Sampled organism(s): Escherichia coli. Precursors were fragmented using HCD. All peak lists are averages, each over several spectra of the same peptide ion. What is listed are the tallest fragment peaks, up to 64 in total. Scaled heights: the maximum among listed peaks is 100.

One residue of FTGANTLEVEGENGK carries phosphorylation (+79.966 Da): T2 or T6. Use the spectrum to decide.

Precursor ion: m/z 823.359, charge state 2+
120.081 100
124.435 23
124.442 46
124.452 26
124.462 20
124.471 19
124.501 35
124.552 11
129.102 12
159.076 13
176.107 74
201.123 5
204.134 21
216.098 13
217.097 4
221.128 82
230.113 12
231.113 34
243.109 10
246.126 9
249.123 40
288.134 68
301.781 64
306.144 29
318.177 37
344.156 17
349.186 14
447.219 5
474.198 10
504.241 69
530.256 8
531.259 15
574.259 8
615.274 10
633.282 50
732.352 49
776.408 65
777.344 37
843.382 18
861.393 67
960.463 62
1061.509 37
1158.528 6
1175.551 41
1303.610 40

Modified at T6: FTGANT(+79.97)LEVEGENGK. Looking at b2 at 249.123 and b3 at 306.144, the match is with T6, not with T2.

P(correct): 99%
Fragment assignments:
120.081  immonium F
221.128  a2
504.241  y5
288.134  b3-H2O
861.393  y8
633.282  y6
732.352  y7
249.123  b2
318.177  y3
231.113  b2-H2O
306.144  b3
204.134  y2
843.382  y8-H2O
344.156  internal TGAN
159.076  internal TG
129.102  y1-H2O
230.113  internal TGA
243.109  internal GAN
474.198  b5-NH3
615.274  y6-H2O
574.259  b6-H3PO4
447.219  y4